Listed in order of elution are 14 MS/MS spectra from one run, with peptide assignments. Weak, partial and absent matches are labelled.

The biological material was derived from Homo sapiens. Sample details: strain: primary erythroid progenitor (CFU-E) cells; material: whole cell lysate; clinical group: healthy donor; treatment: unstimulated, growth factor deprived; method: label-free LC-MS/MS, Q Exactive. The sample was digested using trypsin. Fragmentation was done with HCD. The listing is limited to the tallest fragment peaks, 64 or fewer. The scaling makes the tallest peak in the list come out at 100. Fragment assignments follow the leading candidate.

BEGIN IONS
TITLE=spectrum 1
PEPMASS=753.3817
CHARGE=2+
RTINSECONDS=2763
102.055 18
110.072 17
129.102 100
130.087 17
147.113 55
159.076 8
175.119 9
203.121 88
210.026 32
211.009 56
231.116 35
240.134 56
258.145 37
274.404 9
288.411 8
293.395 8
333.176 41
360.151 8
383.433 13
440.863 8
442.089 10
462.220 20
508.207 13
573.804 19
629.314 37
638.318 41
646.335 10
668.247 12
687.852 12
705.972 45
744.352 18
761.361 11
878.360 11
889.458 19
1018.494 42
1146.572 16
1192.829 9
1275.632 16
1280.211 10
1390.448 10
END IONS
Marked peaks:
m/z 102.055: Imm-E
m/z 129.102: y1-H2O
m/z 130.087: y1-NH3
m/z 147.113: y1
m/z 203.121: a2
m/z 231.116: b2
m/z 258.145: y2-H2O
m/z 333.176: y3
m/z 360.151: b3
m/z 462.220: y4
m/z 573.804: y10^2
m/z 629.314: y6-NH3
m/z 638.318: y11^2
m/z 646.335: y6
m/z 687.852: y12^2
m/z 744.352: y7-NH3
m/z 761.361: y7
m/z 889.458: y8
m/z 1018.494: y9
m/z 1146.572: y10
m/z 1275.632: y11
Putative IDs:
1. MVEKEKDALEGEK, 0.99

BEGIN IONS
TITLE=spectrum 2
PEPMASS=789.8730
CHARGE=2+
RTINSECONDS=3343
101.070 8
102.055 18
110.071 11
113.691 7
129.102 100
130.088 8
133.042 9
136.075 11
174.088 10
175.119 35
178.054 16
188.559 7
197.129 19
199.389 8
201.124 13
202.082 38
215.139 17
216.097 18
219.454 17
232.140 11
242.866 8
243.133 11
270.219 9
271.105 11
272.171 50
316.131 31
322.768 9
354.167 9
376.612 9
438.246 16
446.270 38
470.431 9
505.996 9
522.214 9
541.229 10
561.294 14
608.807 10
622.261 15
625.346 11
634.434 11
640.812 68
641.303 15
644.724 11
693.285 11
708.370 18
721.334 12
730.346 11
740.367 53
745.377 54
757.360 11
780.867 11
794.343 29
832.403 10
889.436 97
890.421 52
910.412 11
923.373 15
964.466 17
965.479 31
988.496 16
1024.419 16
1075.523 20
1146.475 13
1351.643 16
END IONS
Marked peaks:
m/z 174.088: a2
m/z 175.119: y1
m/z 202.082: b2
m/z 232.140: y2
m/z 271.105: b3-H2O
m/z 446.270: y4
m/z 561.294: y5
m/z 745.377: y7
m/z 780.867: parent-H2O^2
m/z 832.403: y8
m/z 889.436: y9
m/z 988.496: y10
m/z 1075.523: y11
Putative IDs:
1. NSSNTSVGSPSN(deam)TIGR, 0.99

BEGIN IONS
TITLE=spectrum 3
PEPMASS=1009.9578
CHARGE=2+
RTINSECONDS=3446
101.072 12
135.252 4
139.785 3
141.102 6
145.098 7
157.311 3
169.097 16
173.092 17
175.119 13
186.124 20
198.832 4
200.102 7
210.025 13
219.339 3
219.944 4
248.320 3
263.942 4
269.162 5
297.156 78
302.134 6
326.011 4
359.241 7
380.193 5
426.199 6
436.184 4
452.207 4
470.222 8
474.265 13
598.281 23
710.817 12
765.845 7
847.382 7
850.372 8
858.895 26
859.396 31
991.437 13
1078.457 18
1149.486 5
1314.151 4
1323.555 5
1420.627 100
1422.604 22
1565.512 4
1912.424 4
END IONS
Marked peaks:
m/z 101.072: Imm-Q
m/z 141.102: int PA-CO
m/z 145.098: a2
m/z 169.097: int PA
m/z 173.092: b2
m/z 175.119: y1
m/z 200.102: int AQ
m/z 297.156: int PAQ
m/z 302.134: b3
m/z 359.241: y3
m/z 426.199: int EPAQ
m/z 452.207: b5-H2O
m/z 470.222: b5
m/z 474.265: y4
m/z 598.281: b6
m/z 710.817: y15^2
m/z 765.845: y16-H2O^2
m/z 847.382: y8
m/z 850.372: y18-NH3^2
m/z 858.895: y18^2
m/z 859.396: y18^2 M+1
m/z 991.437: y10
m/z 1078.457: y11
m/z 1323.555: y14
m/z 1420.627: y15
Putative IDs:
1. TAEPAQPSSASGSGNSDDAIR with an M+1 precursor, 0.90

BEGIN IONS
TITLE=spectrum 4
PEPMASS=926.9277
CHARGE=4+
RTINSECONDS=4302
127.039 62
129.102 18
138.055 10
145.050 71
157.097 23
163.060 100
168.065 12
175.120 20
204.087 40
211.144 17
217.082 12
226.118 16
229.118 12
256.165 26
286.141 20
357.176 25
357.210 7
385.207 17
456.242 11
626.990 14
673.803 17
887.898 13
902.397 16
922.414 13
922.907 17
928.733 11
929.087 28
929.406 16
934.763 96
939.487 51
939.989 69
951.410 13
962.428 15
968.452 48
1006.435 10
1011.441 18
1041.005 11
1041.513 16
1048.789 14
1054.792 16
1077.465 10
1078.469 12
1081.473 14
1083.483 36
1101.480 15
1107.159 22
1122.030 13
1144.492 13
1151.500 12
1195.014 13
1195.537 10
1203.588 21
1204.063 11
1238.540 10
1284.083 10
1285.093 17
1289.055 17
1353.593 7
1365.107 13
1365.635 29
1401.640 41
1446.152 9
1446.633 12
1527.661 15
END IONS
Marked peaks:
m/z 129.102: a2
m/z 157.097: b2
m/z 175.120: y1
m/z 226.118: y3^2
m/z 256.165: b3
m/z 286.141: int GVE
m/z 357.176: int GVEA
m/z 357.210: a4
m/z 385.207: b4
m/z 456.242: b5
m/z 673.803: y11^2
m/z 902.397: b9
m/z 922.414: parent-NH3^4
m/z 934.763: y26^3
m/z 968.452: y27^3
m/z 1011.441: y28^3
m/z 1081.473: y9
m/z 1083.483: y30^3
m/z 1107.159: y31^3
m/z 1122.030: b23^2
m/z 1238.540: y23^2
m/z 1401.640: y26^2
Putative IDs:
1. VGVEASEETPQTSSSSARPGTPSDHQSQEASQFER with an M+1 precursor, 0.90

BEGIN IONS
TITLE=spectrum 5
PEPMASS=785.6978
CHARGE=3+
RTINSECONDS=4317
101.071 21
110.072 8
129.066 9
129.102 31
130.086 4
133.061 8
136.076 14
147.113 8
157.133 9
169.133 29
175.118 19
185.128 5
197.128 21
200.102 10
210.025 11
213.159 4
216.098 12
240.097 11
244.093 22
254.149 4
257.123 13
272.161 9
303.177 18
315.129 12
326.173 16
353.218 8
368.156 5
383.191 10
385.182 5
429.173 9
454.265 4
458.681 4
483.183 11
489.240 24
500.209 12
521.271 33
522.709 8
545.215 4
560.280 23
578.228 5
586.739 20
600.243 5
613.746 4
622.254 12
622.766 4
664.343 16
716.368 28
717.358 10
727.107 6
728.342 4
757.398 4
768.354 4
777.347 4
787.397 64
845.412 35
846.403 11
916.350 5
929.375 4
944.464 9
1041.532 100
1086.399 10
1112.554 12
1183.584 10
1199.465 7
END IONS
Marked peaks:
m/z 101.071: Imm-Q
m/z 129.066: int AG
m/z 169.133: int PV-CO
m/z 175.118: y1
m/z 197.128: int PV
m/z 200.102: int QA
m/z 216.098: a2
m/z 244.093: b2
m/z 257.123: int QQ
m/z 303.177: y2
m/z 315.129: b3
m/z 326.173: int PVE
m/z 383.191: int PVEG
m/z 385.182: int QQQ
m/z 429.173: b4
m/z 483.183: b5-NH3
m/z 489.240: y4
m/z 500.209: b5
m/z 521.271: y10^2
m/z 545.215: int C(cam)QQQ
m/z 560.280: y5
m/z 716.368: y7
m/z 845.412: y8
m/z 916.350: b8
m/z 1041.532: y10
m/z 1112.554: y11
Putative IDs:
1. N(deam)QANAC(cam)QQQQAAPVEGVAGEQR, 0.55
2. NQ(deam)ANAC(cam)QQQQAAPVEGVAGEQR, 0.45

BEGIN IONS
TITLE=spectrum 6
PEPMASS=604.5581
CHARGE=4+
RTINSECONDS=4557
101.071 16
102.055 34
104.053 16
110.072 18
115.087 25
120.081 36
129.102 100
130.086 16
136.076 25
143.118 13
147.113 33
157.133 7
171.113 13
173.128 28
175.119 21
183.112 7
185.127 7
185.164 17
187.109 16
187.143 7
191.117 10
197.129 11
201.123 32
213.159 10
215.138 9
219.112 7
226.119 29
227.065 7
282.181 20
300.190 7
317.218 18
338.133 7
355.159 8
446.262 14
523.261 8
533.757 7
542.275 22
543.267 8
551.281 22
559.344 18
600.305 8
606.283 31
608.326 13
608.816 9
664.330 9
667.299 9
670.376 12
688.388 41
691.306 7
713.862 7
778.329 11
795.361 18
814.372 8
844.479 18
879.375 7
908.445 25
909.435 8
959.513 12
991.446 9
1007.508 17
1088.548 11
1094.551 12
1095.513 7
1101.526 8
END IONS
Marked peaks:
m/z 101.071: Imm-Q
m/z 102.055: Imm-E
m/z 129.102: y1-H2O
m/z 130.086: y1-NH3
m/z 147.113: y1
m/z 300.190: y3-NH3
m/z 317.218: y3
m/z 355.159: int PQE
m/z 446.262: y4
m/z 542.275: b10-H2O^2
m/z 543.267: b15^3
m/z 551.281: b10^2
m/z 559.344: y5
m/z 600.305: y11-NH3^2
m/z 608.816: y11^2
m/z 670.376: y6-H2O
m/z 688.388: y6
m/z 814.372: b15^2
m/z 844.479: y8
m/z 959.513: y9
m/z 1088.548: y10
Putative IDs:
1. KIKNENTEGSPQEDGVELEGLK with an M+1 precursor, 0.90

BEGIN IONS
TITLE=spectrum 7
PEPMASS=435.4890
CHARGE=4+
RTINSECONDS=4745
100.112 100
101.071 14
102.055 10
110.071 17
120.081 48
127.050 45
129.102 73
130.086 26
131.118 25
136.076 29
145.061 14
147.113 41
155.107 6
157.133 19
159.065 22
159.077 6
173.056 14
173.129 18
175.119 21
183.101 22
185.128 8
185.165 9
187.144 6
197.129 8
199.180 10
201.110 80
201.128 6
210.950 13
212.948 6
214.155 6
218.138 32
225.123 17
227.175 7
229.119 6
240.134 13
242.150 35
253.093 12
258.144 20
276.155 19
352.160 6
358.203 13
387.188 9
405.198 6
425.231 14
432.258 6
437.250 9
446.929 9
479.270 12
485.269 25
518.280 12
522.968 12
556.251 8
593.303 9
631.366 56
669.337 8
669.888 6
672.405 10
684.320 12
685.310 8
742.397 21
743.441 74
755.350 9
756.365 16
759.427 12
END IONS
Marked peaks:
m/z 101.071: Imm-Q
m/z 102.055: Imm-E
m/z 110.071: Imm-H
m/z 129.102: y1-H2O
m/z 130.086: y1-NH3
m/z 145.061: a2
m/z 147.113: y1
m/z 173.056: b2
m/z 258.144: a3
m/z 276.155: y2
m/z 446.929: y11^3
m/z 479.270: y8-NH3^2
m/z 485.269: y12^3
m/z 522.968: y13^3
m/z 669.888: y11^2
Putative IDs:
1. GDIDHVKQTLEKVEK, 0.90

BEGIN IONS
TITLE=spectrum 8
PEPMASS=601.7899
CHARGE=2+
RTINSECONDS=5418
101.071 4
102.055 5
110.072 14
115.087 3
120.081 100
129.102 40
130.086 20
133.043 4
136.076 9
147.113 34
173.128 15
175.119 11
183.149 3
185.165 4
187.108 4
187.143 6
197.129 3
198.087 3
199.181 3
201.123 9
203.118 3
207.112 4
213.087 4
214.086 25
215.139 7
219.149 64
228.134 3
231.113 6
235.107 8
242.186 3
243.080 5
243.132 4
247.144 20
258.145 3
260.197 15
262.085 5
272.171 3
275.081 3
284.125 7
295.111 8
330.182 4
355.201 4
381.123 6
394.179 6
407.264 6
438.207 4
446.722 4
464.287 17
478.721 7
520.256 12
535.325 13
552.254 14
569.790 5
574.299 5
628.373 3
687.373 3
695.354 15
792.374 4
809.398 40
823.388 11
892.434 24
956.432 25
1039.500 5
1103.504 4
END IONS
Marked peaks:
m/z 120.081: Imm-F
m/z 129.102: y1-H2O
m/z 130.086: y1-NH3
m/z 133.043: Imm-C(cam)
m/z 147.113: y1
m/z 219.149: a2
m/z 242.186: y2-H2O
m/z 247.144: b2
m/z 260.197: y2
m/z 262.085: int M(ox)N
m/z 275.081: int NC(cam)
m/z 295.111: int FM(ox)
m/z 330.182: b3-CH4SO
m/z 394.179: b3
m/z 407.264: y3
m/z 446.722: y8-CH4SO^2
m/z 464.287: y4
m/z 478.721: y8^2
m/z 520.256: y9-CH4SO^2
m/z 535.325: y5
m/z 552.254: y9^2
m/z 569.790: parent-CH4SO^2
m/z 695.354: y6
m/z 792.374: y7-NH3
m/z 809.398: y7
m/z 892.434: y8-CH4SO
m/z 956.432: y8
m/z 1039.500: y9-CH4SO
m/z 1103.504: y9
Putative IDs:
1. VFM(ox)NC(cam)AGFLK, 0.99

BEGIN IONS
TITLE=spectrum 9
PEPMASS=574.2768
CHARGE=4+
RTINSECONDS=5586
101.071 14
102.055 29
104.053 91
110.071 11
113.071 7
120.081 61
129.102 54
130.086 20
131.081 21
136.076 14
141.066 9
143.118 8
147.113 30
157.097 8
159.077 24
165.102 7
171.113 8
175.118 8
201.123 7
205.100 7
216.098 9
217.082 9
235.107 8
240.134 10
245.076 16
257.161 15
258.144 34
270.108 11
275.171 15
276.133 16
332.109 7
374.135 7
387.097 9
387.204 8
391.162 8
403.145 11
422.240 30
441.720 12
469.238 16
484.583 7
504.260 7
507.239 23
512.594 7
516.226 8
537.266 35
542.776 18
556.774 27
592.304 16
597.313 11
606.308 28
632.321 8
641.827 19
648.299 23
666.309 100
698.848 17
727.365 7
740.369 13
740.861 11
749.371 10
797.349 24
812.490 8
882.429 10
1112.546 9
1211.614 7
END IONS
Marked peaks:
m/z 101.071: Imm-Q
m/z 102.055: Imm-E
m/z 104.053: Imm-M
m/z 110.071: Imm-H
m/z 120.081: Imm-F
m/z 129.102: y1-H2O
m/z 130.086: y1-NH3
m/z 131.081: a2
m/z 141.066: b2-H2O
m/z 143.118: int VA-CO
m/z 147.113: y1
m/z 159.077: b2
m/z 171.113: int VA
m/z 216.098: int NT
m/z 217.082: int SE
m/z 245.076: int ED
m/z 257.161: y2-H2O
m/z 258.144: y2-NH3
m/z 270.108: b3-H2O
m/z 275.171: y2
m/z 276.133: int FQ
m/z 332.109: int SED
m/z 391.162: int DFQ
m/z 403.145: b4
m/z 422.240: y3
m/z 441.720: b8^2
m/z 507.239: b9^2
m/z 516.226: b5
m/z 537.266: y4
m/z 556.774: b10^2
m/z 606.308: b11^2
m/z 641.827: b12^2
m/z 648.299: y5-H2O
m/z 666.309: y5
m/z 698.848: b13^2
m/z 727.365: b7-H2O
m/z 740.369: b14-H2O^2
m/z 740.861: b14-NH3^2
m/z 749.371: b14^2
m/z 797.349: y6
m/z 882.429: b8
m/z 1112.546: b10
m/z 1211.614: b11
Putative IDs:
1. ASEDLKTHMVVANTMEDFQK, 0.99

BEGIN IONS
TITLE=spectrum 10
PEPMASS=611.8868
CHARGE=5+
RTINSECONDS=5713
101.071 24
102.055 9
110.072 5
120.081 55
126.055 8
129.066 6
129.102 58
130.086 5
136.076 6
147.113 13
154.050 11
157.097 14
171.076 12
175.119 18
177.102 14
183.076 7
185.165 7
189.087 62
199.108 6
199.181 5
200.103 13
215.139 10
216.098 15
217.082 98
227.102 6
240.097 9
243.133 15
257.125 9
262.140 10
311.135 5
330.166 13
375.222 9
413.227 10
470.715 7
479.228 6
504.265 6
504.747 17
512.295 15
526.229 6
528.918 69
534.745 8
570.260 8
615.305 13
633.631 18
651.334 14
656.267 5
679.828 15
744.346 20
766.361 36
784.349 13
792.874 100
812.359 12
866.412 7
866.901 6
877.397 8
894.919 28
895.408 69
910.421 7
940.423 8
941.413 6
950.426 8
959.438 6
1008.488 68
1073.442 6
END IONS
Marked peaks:
m/z 101.071: Imm-Q
m/z 102.055: Imm-E
m/z 110.072: Imm-H
m/z 120.081: Imm-F
m/z 129.102: a2
m/z 157.097: b2
m/z 175.119: y1
m/z 199.108: int PE-CO
m/z 200.103: int QA
m/z 215.139: int LE-CO
m/z 227.102: int PE
m/z 243.133: int LE
m/z 257.125: int QQ
m/z 413.227: y3
m/z 470.715: b8^2
m/z 512.295: y4
m/z 526.229: b9-NH3^2
m/z 528.918: y13^3
m/z 534.745: b9^2
m/z 570.260: b10^2
m/z 615.305: y10^2
m/z 679.828: y11^2
m/z 744.346: y12^2
m/z 792.874: y13^2
m/z 812.359: b7
m/z 866.412: y14^2
m/z 894.919: y15^2
m/z 940.423: b8
m/z 950.426: y16-NH3^2
Putative IDs:
1. GVM(ox)EHLEQQAQGFPEEFRDSPDVTHR, 0.99

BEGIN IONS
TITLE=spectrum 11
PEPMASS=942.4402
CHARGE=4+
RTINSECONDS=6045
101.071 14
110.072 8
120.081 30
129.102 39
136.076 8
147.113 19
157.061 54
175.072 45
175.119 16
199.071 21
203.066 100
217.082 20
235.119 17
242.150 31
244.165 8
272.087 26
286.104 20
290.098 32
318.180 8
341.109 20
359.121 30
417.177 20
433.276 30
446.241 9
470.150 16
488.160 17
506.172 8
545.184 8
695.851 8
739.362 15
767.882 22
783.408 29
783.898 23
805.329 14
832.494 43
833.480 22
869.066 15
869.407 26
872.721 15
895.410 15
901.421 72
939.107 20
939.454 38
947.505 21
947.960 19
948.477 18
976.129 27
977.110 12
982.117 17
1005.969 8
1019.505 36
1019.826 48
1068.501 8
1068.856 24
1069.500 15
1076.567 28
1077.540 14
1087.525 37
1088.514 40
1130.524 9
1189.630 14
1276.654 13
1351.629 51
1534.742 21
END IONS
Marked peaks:
m/z 101.071: Imm-Q
m/z 110.072: Imm-H
m/z 120.081: Imm-F
m/z 129.102: y1-H2O
m/z 147.113: y1
m/z 175.072: a2
m/z 199.071: int SE-H2O
m/z 203.066: b2
m/z 217.082: int SE
m/z 235.119: int PH
m/z 242.150: int LQ
m/z 272.087: b3-H2O
m/z 290.098: b3
m/z 318.180: int GFL
m/z 359.121: b4-H2O
m/z 433.276: y4
m/z 446.241: int GFLQ
m/z 488.160: b5-H2O
m/z 506.172: b5
m/z 545.184: b6-H2O
m/z 695.851: y13^2
m/z 739.362: y14^2
m/z 767.882: y15^2
m/z 805.329: b8-H2O
m/z 832.494: y8
m/z 869.066: y25^3
m/z 869.407: y25^3 M+1
m/z 901.421: y26^3
m/z 939.107: y27^3
m/z 939.454: y19-NH3^2
m/z 947.505: y9
m/z 947.960: y19^2
m/z 1019.505: y29^3
m/z 1068.501: y30^3
m/z 1069.500: y21^2
m/z 1076.567: y10
m/z 1087.525: y31^3
m/z 1130.524: y32^3
m/z 1189.630: y11
m/z 1276.654: y12
m/z 1351.629: y26^2
m/z 1534.742: y15
Putative IDs:
1. SDSSEGFLQLPHQDSQDSSSVGSNSLEDGQTLGTKK with an M+1 precursor, 0.85
2. something else, 0.15

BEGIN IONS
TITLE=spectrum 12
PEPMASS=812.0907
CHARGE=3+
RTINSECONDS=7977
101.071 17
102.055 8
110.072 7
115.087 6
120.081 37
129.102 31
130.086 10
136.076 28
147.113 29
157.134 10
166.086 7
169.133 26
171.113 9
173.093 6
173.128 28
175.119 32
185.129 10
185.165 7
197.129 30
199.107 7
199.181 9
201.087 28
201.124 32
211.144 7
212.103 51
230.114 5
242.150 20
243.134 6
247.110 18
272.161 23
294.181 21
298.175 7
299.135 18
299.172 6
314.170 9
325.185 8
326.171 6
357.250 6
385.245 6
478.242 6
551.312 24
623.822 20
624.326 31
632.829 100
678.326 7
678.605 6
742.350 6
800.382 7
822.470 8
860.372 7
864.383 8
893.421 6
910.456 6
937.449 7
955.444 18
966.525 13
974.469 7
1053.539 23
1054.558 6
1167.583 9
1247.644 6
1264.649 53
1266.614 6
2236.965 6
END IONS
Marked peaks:
m/z 101.071: Imm-Q
m/z 102.055: Imm-E
m/z 120.081: Imm-F
m/z 129.102: y1-H2O
m/z 130.086: y1-NH3
m/z 147.113: y1
m/z 157.134: int AL-CO
m/z 169.133: int PV-CO
m/z 171.113: int LG
m/z 173.093: a2
m/z 173.128: int SL-CO
m/z 185.129: int AL
m/z 197.129: int PV
m/z 199.107: int TP
m/z 201.087: b2
m/z 201.124: int SL
m/z 212.103: int PN
m/z 230.114: int QT
m/z 242.150: int LQ
m/z 243.134: int EL
m/z 272.161: int SAL
m/z 294.181: y2
m/z 298.175: int TPV
m/z 299.135: int PNS
m/z 314.170: b3
m/z 551.312: y5
m/z 623.822: y13-H2O^2
m/z 624.326: y13-H2O^2 M+1
m/z 632.829: y13^2
m/z 822.470: y8
m/z 966.525: y10
m/z 1264.649: y13
Putative IDs:
1. AELQTESLTPVPNSGSSALGSLFK with an M+1 precursor, 0.85
2. something else, 0.15

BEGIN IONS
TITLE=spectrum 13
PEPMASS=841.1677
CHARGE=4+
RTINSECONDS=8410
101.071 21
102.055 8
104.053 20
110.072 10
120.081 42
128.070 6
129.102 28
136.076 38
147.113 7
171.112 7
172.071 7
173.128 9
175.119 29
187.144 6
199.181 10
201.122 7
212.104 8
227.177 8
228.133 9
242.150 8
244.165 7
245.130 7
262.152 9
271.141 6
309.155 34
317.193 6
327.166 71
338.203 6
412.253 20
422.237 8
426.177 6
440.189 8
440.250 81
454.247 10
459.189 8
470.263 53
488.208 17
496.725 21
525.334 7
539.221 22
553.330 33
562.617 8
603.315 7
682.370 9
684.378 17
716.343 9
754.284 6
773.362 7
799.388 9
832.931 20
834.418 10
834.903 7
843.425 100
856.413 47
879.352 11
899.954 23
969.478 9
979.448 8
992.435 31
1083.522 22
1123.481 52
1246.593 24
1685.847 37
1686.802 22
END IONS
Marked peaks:
m/z 101.071: Imm-Q
m/z 102.055: Imm-E
m/z 104.053: Imm-M
m/z 110.072: Imm-H
m/z 136.076: Imm-Y
m/z 171.112: int IG
m/z 175.119: y1
m/z 199.181: int II-CO
m/z 227.177: int II
m/z 228.133: int NL
m/z 242.150: int QI
m/z 245.130: int LM
m/z 309.155: int PTQ-H2O
m/z 317.193: y3
m/z 327.166: int PTQ
m/z 440.189: b8^2
m/z 440.250: int PTQI
m/z 454.247: y4
m/z 488.208: b9-NH3^2
m/z 496.725: b9^2
m/z 539.221: b5
m/z 553.330: y5
m/z 562.617: y16^3
m/z 603.315: int PGTALY
m/z 773.362: b14-NH3^2
m/z 799.388: y7
m/z 834.418: y16-H2O^2
m/z 834.903: y16-NH3^2
m/z 843.425: y16^2
m/z 856.413: y8
m/z 879.352: b8
m/z 899.954: y17^2
m/z 969.478: y9
m/z 992.435: b9
m/z 1083.522: y10
m/z 1123.481: b10
m/z 1246.593: y11
m/z 1685.847: y16
Putative IDs:
1. GQSHEPENLMPTQIIPGTALYNIGDMVHAAR with an M+1 precursor, 0.85
2. something else, 0.15

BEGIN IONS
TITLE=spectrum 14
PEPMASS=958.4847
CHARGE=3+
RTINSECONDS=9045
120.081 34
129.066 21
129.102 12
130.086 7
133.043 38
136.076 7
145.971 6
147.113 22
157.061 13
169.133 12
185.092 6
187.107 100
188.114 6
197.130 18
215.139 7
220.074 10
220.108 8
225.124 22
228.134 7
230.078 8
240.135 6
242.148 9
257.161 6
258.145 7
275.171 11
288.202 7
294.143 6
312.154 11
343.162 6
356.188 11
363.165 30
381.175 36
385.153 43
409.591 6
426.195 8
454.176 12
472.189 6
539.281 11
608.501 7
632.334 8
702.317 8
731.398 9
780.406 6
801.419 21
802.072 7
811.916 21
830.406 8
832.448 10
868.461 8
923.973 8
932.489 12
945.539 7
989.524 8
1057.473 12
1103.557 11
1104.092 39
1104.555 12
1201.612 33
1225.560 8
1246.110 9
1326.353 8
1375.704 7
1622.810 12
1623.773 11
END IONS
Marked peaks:
m/z 120.081: Imm-F
m/z 129.102: y1-H2O
m/z 130.086: y1-NH3
m/z 133.043: Imm-C(cam)
m/z 147.113: y1
m/z 197.130: a2
m/z 225.124: b2
m/z 257.161: y2-H2O
m/z 258.145: y2-NH3
m/z 275.171: y2
m/z 312.154: int PVD
m/z 343.162: int DNI
m/z 356.188: int NIQ
m/z 363.165: int FTN
m/z 385.153: b3
m/z 426.195: int PVDN
m/z 454.176: b4-H2O
m/z 472.189: b4
m/z 539.281: int PVDNI
m/z 632.334: y5
m/z 731.398: y6
m/z 811.916: y14^2
m/z 832.448: y7
m/z 868.461: y15^2
m/z 923.973: y16-NH3^2
m/z 932.489: y16^2
m/z 945.539: y8
m/z 1103.557: y19^2
m/z 1201.612: y21^2
m/z 1622.810: y14
Putative IDs:
1. (pyro)-QLC(cam)SPVDNIQIFTNDSLLTVNKDQK, 0.99